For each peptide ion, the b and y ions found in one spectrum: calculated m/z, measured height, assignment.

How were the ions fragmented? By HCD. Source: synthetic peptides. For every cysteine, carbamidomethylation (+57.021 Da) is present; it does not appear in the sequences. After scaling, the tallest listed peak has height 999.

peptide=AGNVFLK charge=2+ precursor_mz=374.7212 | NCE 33
-----
129.0659 (619) b2+
147.1128 (999) y1+
243.1088 (330) b3+
260.1969 (939) y2+
339.2027 (60) y6++
342.1772 (60) b4+
407.2653 (949) y3+
489.2456 (20) b5+
506.3337 (320) y4+
620.3766 (340) y5+
677.3981 (789) y6+
-----

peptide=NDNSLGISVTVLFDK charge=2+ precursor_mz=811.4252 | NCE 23
-----
147.1128 (71) y1+
230.0771 (71) b2+
262.1397 (71) y2+
344.1201 (143) b3+
409.2082 (214) y3+
431.1521 (285) b4+
522.2922 (214) y4+
544.2361 (143) b5+
621.3607 (71) y5+
714.3417 (143) b7+
722.4083 (143) y6+
821.4767 (143) y7+
908.5088 (642) y8+
1021.5928 (143) y9+
1078.6143 (999) y10+
1191.6984 (285) y11+
1278.7303 (143) y12+
-----

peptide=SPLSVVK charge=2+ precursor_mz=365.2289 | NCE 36
-----
147.1128 (799) y1+
185.0921 (310) b2+
246.1812 (999) y2+
298.1761 (480) b3+
321.7129 (160) y6++
345.2496 (170) y3+
385.2082 (40) b4+
432.2816 (669) y4+
545.3657 (539) y5+
642.4185 (50) y6+
-----

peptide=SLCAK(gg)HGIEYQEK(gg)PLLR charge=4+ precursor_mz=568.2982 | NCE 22
-----
175.1190 (20) y1+
201.1234 (150) b2+
249.6736 (90) y4++
288.2030 (20) y2+
361.1540 (30) b3+
370.7425 (50) y5++
401.2871 (20) y3+
406.1976 (20) b6++
435.2638 (20) y6++
498.3398 (549) y4+
532.9546 (10) y12+++
555.7717 (20) b9++
580.8248 (30) y8++
591.6177 (270) b13+++
613.6672 (40) y13+++
637.3463 (140) y14+++
645.3461 (20) y9++
674.3290 (30) b5+
690.6898 (999) y15+++
701.3326 (70) b11++
728.3845 (30) y16+++
730.3988 (40) y11++
740.4777 (50) y5+
765.8539 (100) b12++
798.9283 (10) y12++
869.5203 (40) y6+
886.9229 (60) b13++
-----

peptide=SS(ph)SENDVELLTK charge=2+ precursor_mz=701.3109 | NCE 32
-----
147.1128 (400) y1+
248.1605 (999) y2+
255.0377 (130) b2+
342.0697 (40) b3+
361.2445 (509) y3+
474.3286 (460) y4+
603.3712 (639) y5+
702.4396 (440) y6+
817.4666 (539) y7+
931.5095 (919) y8+
1060.5521 (470) y9+
1147.5841 (120) y10+
-----

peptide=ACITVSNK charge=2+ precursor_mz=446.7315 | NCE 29
-----
147.1128 (140) y1+
232.0750 (859) b2+
261.1557 (160) y2+
345.1591 (20) b3+
348.1878 (519) y3+
411.2129 (80) y7++
446.2068 (40) b4+
447.2562 (410) y4+
548.3038 (919) y5+
661.3879 (999) y6+
821.4186 (60) y7+
-----

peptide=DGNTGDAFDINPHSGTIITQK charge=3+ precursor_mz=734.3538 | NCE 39
-----
147.1128 (729) y1+
173.0557 (999) b2+
275.1714 (320) y2+
287.0986 (579) b3+
376.2191 (989) y3+
388.1463 (310) b4+
489.3031 (370) y4+
492.7773 (470) y9++
541.3036 (290) y10++
602.3872 (170) y5+
712.3806 (90) y13++
760.4564 (270) y7+
821.4334 (80) y15++
847.4883 (749) y8+
984.5472 (380) y9+
1081.6000 (799) y10+
1195.6429 (100) y11+
-----